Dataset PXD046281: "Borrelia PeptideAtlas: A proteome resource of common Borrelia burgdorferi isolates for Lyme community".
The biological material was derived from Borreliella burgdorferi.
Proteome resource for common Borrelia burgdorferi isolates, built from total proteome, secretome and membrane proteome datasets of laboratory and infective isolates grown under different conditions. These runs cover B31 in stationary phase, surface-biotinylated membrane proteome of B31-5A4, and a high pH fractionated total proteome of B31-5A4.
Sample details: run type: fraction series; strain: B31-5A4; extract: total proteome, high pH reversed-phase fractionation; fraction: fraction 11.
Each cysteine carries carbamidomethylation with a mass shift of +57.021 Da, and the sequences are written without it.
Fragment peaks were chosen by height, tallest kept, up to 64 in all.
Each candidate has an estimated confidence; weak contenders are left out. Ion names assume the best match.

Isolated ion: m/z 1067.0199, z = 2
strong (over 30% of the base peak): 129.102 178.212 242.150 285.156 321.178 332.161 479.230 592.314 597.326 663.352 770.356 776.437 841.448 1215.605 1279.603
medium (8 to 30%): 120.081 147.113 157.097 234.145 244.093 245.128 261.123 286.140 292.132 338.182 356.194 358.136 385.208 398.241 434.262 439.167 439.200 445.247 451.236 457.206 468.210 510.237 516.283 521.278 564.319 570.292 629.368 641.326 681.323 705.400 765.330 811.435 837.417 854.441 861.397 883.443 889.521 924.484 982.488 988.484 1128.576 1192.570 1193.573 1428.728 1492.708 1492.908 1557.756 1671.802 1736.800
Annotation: 841.45 = y7 | 1215.61 = y11-CH4SO | 321.18 = y3 | 1279.60 = y11 | 129.10 = y1-H2O | 597.33 = y5 | 434.26 = y4 | 358.14 = int NEN | 641.33 = b5 | 292.13 = int SGF | 1128.58 = y10-CH4SO | 854.44 = b7 | 988.48 = y8 | 234.15 = y2 | 1492.71 = y13 | 120.08 = Imm-F | 1192.57 = y10 | 1671.80 = y15-CH4SO | 147.11 = y1 | 457.21 = int NENV | 1428.73 = y13-CH4SO | 681.32 = y12-NH3²⁺ | 924.48 = y8-CH4SO | 521.28 = int PFYL | 1557.76 = y14-CH4SO | 439.17 = int SGFM[+15.9949]
Top candidate: [+42.0106]-IQ[+0.9840]INENVSGFM[+15.9949]PFYLSSK [probable]; or [+42.0106]-IQIN[+0.9840]ENVSGFM[+15.9949]PFYLSSK [unlikely]
The site of the modification is ambiguous.
Mods: acetylation on the N-terminus, deamidation on Q2 and oxidation on M11 | Formula: C97H145N21O31S | Calculated monoisotopic mass: 2132.0136 Da | Error: +5.5 ppm | Neutral mass: 2132.025 Da